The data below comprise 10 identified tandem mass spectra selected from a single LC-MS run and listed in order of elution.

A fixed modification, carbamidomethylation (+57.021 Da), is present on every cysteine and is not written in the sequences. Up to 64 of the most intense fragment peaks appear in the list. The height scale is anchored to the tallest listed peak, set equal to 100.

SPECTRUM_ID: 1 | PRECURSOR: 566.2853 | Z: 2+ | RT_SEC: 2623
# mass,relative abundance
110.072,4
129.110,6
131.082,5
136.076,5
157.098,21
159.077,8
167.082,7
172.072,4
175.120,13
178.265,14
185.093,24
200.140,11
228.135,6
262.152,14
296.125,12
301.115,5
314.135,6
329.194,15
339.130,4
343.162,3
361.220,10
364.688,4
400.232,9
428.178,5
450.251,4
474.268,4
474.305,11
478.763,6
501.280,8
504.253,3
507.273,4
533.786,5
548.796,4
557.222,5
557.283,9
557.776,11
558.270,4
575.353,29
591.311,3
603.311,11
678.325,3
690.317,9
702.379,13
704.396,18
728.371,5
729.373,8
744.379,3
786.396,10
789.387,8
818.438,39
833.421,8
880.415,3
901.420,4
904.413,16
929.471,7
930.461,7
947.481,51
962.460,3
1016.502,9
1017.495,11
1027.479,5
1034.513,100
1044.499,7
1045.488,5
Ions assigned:
mz,ion
175.120,y1
262.152,y2
361.220,y3
474.305,y4
575.353,y5
704.396,y6
818.438,y7
947.481,y8
1034.513,y9
185.093,b2
314.135,b3
428.178,b4
557.222,b5
929.471,y8-H2O
930.461,y8-NH3
1016.502,y9-H2O
1017.495,y9-NH3
167.082,b2-H2O
296.125,b3-H2O
157.098,a2
557.283,precursor-H2O++
557.776,precursor-NH3++
Hits:
* PSENETLVSR | secure
Cleavages seen: 9 of 9

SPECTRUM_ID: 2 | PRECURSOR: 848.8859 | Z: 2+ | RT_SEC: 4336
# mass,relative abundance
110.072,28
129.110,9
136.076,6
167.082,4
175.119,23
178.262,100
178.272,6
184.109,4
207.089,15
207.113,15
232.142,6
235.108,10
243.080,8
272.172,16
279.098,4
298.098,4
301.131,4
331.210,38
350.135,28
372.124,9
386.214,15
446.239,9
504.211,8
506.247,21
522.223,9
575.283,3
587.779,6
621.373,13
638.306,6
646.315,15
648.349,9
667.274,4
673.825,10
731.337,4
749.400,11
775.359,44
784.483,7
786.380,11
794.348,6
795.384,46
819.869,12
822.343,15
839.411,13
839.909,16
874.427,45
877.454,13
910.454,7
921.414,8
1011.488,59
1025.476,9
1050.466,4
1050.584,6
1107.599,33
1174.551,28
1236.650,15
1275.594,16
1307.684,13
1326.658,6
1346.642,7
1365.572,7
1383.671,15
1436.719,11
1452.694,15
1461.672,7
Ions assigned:
mz,ion
175.119,y1
232.142,y2
331.210,y3
446.239,y4
575.283,y5
646.315,y6
775.359,y7
874.427,y8
1011.488,y9
506.247,y9++
1174.551,y10
587.779,y10++
1275.594,y11
638.306,y11++
1346.642,y12
673.825,y12++
1461.672,y13
731.337,y13++
235.108,b2
350.135,b3
522.223,b5
822.343,b7
921.414,b8
1050.466,b9
1365.572,b12
504.211,b5-H2O
667.274,b6-H2O
207.113,a2
794.348,a7
279.098,internal-YD
301.131,internal-YH
110.072,immonium H
136.076,immonium Y
Hits:
* AYDATYHVEAEDVGR as its M+1 isotope | secure
Cleavages seen: 13 of 14

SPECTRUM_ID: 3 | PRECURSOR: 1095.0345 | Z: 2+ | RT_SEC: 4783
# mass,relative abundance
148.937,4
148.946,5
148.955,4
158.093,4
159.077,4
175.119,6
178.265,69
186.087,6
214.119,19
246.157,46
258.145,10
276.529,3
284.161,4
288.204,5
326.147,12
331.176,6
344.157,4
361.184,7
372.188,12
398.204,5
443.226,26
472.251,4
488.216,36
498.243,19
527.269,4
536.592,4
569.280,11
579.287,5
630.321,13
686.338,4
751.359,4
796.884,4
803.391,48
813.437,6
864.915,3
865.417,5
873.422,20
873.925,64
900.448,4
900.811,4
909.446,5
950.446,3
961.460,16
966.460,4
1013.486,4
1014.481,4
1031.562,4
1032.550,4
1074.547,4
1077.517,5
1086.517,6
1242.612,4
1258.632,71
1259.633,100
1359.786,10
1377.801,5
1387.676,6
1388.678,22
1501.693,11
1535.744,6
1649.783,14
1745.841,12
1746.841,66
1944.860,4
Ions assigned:
mz,ion
175.119,y1
246.157,y2
361.184,y3
498.243,y4
569.280,y5
803.391,y7
961.460,y9
1074.547,y10
1258.632,y12
1387.676,y13
1745.841,y17
873.422,y17++
159.077,b2
258.145,b3
372.188,b4
443.226,b5
158.093,y1-NH3
344.157,y3-NH3
864.915,y17-NH3++
579.287,b7-H2O
488.216,internal-PGGFE
865.417,y17-NH3++ isotope
873.925,y17++ isotope
1259.633,y12 isotope
1388.678,y13 isotope
1746.841,y17 isotope
Hits:
* SAVNAPGGFEPSLSAPHAHDAR as its M+1 isotope | secure
Cleavages seen: 14 of 21

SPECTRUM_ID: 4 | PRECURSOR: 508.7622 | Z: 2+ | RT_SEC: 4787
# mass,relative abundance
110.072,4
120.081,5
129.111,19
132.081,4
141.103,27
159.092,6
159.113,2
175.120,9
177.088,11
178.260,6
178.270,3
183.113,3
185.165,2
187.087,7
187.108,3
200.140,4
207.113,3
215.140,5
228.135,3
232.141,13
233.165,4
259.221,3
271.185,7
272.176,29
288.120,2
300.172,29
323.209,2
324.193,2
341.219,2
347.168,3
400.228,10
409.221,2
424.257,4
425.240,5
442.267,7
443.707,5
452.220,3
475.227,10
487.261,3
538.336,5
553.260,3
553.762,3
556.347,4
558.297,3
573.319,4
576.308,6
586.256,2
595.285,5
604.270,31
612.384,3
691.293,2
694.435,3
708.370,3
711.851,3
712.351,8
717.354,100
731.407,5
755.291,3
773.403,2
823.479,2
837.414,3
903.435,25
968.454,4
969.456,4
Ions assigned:
mz,ion
175.120,y1
232.141,y2
347.168,y3
475.227,y4
604.270,y5
717.354,y6
903.435,y7
452.220,y7++
300.172,b2
586.256,y5-H2O
443.707,y7-NH3++
272.176,a2
159.092,immonium W
Hits:
* IWLEQN(deam)GR | secure
Cleavages seen: 7 of 7

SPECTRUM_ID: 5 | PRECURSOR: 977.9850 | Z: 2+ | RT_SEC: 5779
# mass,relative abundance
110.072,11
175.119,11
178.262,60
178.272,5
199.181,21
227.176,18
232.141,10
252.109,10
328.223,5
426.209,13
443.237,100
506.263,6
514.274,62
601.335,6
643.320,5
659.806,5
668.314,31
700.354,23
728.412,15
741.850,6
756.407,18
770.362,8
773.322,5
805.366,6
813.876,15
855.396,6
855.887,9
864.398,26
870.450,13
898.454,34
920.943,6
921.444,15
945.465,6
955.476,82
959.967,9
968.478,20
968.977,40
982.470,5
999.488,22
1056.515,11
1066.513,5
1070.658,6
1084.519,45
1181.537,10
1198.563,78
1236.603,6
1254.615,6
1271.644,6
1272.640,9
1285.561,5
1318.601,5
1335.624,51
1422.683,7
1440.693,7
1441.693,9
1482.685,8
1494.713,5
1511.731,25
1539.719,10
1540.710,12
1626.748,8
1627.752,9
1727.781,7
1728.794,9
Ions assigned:
mz,ion
175.119,y1
232.141,y2
443.237,y4
514.274,y5
700.354,y6
898.454,y8
955.476,y9
1084.519,y10
1198.563,y11
1335.624,y12
668.314,y12++
1482.685,y13
741.850,y13++
1539.719,y14
770.362,y14++
1626.748,y15
813.876,y15++
1727.781,y16
864.398,y16++
920.943,y17++
227.176,b2
328.223,b3
756.407,b7
870.450,b8
999.488,b9
1056.515,b10
1254.615,b12
1440.693,b13
1511.731,b14
426.209,y4-NH3
1066.513,y10-H2O
1181.537,y11-NH3
1318.601,y12-NH3
659.806,y12-NH3++
805.366,y15-NH3++
855.396,y16-H2O++
855.887,y16-NH3++
601.335,b6-H2O
982.470,b9-NH3
1236.603,b12-H2O
1422.683,b13-H2O
1494.713,b14-NH3
199.181,a2
728.412,a7
968.478,precursor-H2O++
968.977,precursor-NH3++
252.109,internal-HN
110.072,immonium H
921.444,y17++ isotope
1441.693,b13 isotope
1540.710,y14 isotope
1627.752,y15 isotope
1728.794,y16 isotope
Hits:
* ILTSGFHNEGPTWAPNGR as its M+1 isotope | secure
Cleavages seen: 15 of 17

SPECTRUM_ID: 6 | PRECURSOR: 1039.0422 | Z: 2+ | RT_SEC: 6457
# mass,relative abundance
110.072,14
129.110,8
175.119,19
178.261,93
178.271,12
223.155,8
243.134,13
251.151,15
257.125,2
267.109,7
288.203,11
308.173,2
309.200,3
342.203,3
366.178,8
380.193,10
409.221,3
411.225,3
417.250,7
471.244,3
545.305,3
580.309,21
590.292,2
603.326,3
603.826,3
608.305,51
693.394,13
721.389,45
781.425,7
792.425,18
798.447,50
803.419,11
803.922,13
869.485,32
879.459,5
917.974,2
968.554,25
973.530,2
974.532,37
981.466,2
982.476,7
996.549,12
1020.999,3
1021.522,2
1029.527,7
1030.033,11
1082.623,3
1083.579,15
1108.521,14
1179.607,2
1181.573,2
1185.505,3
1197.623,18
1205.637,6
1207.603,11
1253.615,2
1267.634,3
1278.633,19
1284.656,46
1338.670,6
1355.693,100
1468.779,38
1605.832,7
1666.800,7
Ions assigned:
mz,ion
175.119,y1
288.203,y2
417.250,y3
545.305,y4
798.447,y7
869.485,y8
968.554,y9
1083.579,y10
1197.623,y11
1284.656,y12
1355.693,y13
1468.779,y14
1605.832,y15
803.419,y15++
243.134,b2
342.203,b3
471.244,b4
608.305,b5
721.389,b6
792.425,b7
879.459,b8
1108.521,b10
1207.603,b11
1278.633,b12
781.425,y7-NH3
1179.607,y11-H2O
1267.634,y12-NH3
1338.670,y13-NH3
590.292,b5-H2O
580.309,a5
693.394,a6
1029.527,precursor-H2O++
1030.033,precursor-NH3++
223.155,internal-HI-CO
251.151,internal-HI
267.109,internal-EH
366.178,internal-VEH
380.193,internal-EHI
409.221,internal-HIAS
110.072,immonium H
803.922,y15++ isotope
Hits:
* LEVEHIASNDVAPGVQEIR as its M+1 isotope | secure
Cleavages seen: 15 of 18

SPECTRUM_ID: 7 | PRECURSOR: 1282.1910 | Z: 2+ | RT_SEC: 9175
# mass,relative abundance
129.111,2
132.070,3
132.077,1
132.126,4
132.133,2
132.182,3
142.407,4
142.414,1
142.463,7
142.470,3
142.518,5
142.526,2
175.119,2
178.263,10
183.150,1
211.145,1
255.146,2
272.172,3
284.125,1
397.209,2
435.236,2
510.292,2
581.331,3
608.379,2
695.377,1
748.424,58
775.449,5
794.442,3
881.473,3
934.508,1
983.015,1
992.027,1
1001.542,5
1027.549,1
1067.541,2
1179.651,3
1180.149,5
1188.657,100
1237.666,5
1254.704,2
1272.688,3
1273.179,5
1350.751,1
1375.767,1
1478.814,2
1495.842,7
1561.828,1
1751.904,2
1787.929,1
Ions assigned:
mz,ion
175.119,y1
272.172,y2
435.236,y3
775.449,y6
1001.542,y8
1254.704,y10
1495.842,y13
748.424,y13++
934.508,y17++
1188.657,y22++
284.125,b3
397.209,b4
510.292,b5
581.331,b6
695.377,b7
794.442,b8
881.473,b9
1067.541,b11
1561.828,b16
1787.929,b18
255.146,y2-NH3
1237.666,y10-NH3
1350.751,y11-NH3
1478.814,y13-NH3
1751.904,y16-NH3
983.015,y18-NH3++
1179.651,y22-H2O++
1180.149,y22-NH3++
1272.688,precursor-H2O++
1273.179,precursor-NH3++
183.150,internal-PL-CO
211.145,internal-PL
608.379,internal-PLLANV
Hits:
* ADPLLANVSADGALPRPELQVYPR as its M+1 isotope | secure
Cleavages seen: 15 of 23

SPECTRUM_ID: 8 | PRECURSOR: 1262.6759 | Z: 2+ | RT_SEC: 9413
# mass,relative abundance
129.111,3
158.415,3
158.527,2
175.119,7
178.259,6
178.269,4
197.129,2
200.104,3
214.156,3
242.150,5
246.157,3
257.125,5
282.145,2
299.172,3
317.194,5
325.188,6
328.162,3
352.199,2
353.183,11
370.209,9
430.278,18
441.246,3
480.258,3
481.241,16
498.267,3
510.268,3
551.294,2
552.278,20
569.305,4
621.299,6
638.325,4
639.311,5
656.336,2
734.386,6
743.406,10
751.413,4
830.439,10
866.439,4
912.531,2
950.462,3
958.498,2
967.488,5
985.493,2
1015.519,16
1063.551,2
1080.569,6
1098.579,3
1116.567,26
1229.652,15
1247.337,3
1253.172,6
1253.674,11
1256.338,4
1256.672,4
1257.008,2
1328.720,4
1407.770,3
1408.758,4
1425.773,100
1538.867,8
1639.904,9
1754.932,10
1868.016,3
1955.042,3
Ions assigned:
mz,ion
175.119,y1
246.157,y2
317.194,y3
430.278,y4
743.406,y7
830.439,y8
958.498,y9
1015.519,y10
1116.567,y11
1229.652,y12
1328.720,y13
1425.773,y14
1538.867,y15
1639.904,y16
1754.932,y17
1868.016,y18
1955.042,y19
242.150,b2
299.172,b3
370.209,b4
498.267,b5
569.305,b6
656.336,b7
985.493,b10
1098.579,b11
1408.758,y14-NH3
282.145,b3-NH3
352.199,b4-H2O
353.183,b4-NH3
480.258,b5-H2O
481.241,b5-NH3
551.294,b6-H2O
552.278,b6-NH3
638.325,b7-H2O
639.311,b7-NH3
751.413,b8-H2O
866.439,b9-H2O
967.488,b10-H2O
1080.569,b11-H2O
214.156,a2
1253.172,precursor-H2O++
1253.674,precursor-NH3++
197.129,internal-PV
200.104,internal-AQ
257.125,internal-GAQ
328.162,internal-GAQA
Hits:
* QLGAQASIDTLPVITGQSPTDIAAR as its M+1 isotope | secure
Cleavages seen: 21 of 24

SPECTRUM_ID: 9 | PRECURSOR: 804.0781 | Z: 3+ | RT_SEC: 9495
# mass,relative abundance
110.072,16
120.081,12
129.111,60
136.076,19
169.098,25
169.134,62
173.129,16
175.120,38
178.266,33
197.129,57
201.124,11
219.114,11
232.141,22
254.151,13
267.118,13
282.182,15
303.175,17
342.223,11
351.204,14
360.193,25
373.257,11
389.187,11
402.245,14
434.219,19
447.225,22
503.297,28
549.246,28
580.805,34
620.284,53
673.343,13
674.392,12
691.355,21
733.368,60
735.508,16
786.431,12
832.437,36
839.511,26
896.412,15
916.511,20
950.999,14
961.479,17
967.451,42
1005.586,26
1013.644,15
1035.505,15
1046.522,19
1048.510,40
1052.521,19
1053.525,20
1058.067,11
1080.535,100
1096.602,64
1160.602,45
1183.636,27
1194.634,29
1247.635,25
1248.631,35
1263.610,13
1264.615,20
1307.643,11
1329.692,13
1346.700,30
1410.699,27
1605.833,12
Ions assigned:
mz,ion
175.120,y1
434.219,y3
549.246,y4
620.284,y5
733.368,y6
832.437,y7
961.479,y8
1048.510,y9
1329.692,y12
201.124,b2
896.412,b9
967.451,b10
1080.535,b11
1248.631,b13
173.129,a2
282.182,internal-AIP
110.072,immonium H
Hits:
* SLSAEEAHAAIPALSEVLADCVR as its M+1 isotope | secure
Cleavages seen: 13 of 22

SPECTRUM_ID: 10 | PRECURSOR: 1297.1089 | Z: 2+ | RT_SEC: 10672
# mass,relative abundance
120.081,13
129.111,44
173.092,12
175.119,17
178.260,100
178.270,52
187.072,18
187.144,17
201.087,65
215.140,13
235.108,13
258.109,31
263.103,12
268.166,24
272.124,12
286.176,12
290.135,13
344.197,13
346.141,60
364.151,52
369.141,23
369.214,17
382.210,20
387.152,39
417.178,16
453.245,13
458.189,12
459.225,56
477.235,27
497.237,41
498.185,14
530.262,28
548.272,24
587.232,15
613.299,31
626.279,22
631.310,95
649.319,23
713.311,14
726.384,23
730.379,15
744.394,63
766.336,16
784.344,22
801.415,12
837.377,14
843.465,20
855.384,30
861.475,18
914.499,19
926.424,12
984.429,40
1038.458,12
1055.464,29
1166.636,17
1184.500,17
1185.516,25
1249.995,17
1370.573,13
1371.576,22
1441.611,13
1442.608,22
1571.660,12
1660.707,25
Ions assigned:
mz,ion
290.135,y3
263.103,b2
364.151,b3
477.235,b4
548.272,b5
649.319,b6
861.475,b8
201.087,y2-H2O
272.124,y3-H2O
458.189,y5-H2O
587.232,y6-H2O
346.141,b3-H2O
459.225,b4-H2O
530.262,b5-H2O
631.310,b6-H2O
744.394,b7-H2O
843.465,b8-H2O
914.499,b9-H2O
235.108,a2
258.109,internal-AEG
268.166,internal-VAP
286.176,internal-TIA
382.210,internal-PAGGV
387.152,internal-EAEG
497.237,internal-PAGGVD
120.081,immonium F
Hits:
* DFTIATIVAPAGGVDESAAEAEGEAEA as its M+2 isotope | probable
Cleavages seen: 7 of 26

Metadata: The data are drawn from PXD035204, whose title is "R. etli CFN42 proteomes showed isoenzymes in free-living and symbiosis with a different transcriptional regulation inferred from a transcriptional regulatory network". The sample is from Rhizobium etli CFN 42. Experimental condition: strain: CFN42; material: free-living cells; setting: free-living culture; time: 6 h growth; medium: minimal medium with ammonium chloride and succinate. For digestion, trypsin was used. Spectra from LTQ, fragmentation method HCD.